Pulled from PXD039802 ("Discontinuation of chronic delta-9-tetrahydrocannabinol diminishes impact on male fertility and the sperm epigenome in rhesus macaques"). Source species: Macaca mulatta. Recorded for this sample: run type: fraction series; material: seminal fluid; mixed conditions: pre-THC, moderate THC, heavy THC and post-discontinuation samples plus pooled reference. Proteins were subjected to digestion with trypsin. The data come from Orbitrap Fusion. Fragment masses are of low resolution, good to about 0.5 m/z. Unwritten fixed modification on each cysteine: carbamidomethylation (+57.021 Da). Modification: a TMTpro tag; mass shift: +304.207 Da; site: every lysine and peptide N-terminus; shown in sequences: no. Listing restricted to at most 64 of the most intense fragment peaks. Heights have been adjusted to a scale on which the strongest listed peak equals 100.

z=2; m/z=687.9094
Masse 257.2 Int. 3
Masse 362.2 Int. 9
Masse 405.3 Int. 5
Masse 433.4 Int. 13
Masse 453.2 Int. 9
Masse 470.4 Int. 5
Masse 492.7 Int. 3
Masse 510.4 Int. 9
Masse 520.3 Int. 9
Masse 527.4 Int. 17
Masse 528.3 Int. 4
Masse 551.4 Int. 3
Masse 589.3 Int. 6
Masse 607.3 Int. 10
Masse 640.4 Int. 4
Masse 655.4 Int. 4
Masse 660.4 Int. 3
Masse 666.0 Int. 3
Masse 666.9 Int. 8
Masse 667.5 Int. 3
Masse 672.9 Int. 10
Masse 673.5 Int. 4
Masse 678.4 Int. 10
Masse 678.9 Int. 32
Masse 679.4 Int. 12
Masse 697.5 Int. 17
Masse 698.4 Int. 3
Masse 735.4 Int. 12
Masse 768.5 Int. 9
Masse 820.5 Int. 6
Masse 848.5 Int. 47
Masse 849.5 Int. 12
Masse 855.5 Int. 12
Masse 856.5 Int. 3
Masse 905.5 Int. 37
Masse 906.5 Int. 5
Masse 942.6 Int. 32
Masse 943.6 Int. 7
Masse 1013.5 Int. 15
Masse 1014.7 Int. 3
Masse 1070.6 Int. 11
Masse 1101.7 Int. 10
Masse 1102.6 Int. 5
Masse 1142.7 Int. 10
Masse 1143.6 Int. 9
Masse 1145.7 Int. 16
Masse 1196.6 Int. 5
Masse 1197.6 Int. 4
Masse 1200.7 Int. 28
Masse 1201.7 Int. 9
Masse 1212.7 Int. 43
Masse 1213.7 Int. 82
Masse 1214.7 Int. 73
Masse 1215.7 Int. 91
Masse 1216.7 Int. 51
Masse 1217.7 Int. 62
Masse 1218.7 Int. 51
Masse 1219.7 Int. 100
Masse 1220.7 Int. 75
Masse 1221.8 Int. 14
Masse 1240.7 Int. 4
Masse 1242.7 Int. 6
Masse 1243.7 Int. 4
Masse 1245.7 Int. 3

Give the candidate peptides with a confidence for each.
* GASSAGLGPVVR	firm

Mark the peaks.
470.4  y_4
527.4  y_5
640.4  y_6
697.5  y_7
768.5  y_8
855.5  y_9
942.6  y_10
1013.5  y_11
362.2  b_1
433.4  b_2
520.3  b_3
607.3  b_4
678.4  b_5
735.4  b_6
848.5  b_7
905.5  b_8
1101.7  b_10
1200.7  b_11
257.2  y_2-NH3
453.2  y_4-NH3
510.4  y_5-NH3
589.3  b_4-H2O
660.4  b_5-H2O
405.3  a_2
820.5  a_7
678.9  p-H2O^2+
528.3  y_5 13C
698.4  y_7 13C
849.5  b_7 13C
856.5  y_9 13C
906.5  b_8 13C
943.6  y_10 13C
1014.7  y_11 13C
1102.6  b_10 13C
1201.7  b_11 13C